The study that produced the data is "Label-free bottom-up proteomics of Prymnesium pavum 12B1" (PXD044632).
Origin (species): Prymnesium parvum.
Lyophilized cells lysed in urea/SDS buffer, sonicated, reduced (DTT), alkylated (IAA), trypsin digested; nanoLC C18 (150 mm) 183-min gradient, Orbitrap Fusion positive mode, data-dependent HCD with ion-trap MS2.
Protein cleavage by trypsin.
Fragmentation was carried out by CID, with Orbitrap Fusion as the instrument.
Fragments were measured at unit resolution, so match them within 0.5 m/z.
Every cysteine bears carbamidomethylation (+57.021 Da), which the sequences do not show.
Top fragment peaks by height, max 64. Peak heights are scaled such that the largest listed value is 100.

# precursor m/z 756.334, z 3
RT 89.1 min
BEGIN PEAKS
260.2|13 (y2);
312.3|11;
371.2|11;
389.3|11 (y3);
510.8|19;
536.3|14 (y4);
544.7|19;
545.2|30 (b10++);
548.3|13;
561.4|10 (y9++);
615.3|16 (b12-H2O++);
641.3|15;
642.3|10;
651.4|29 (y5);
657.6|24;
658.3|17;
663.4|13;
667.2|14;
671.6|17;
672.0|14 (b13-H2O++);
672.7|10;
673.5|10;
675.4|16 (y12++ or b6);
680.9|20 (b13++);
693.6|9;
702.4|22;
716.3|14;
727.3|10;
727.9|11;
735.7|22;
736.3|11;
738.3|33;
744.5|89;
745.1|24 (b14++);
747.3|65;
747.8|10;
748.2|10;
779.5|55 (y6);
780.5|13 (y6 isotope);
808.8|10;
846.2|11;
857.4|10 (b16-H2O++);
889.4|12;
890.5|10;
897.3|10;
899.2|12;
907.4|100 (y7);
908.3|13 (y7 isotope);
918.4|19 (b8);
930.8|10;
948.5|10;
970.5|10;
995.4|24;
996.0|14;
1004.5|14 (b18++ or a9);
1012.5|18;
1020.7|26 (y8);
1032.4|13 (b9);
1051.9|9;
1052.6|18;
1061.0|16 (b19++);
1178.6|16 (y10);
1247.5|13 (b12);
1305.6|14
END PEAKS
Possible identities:
  YDHDGSGWNGGTLQQDFELK - confident, 99%
Matched intensity: 42%
Cleavages seen: 12 of 19
Order taken from the database: Y1-W8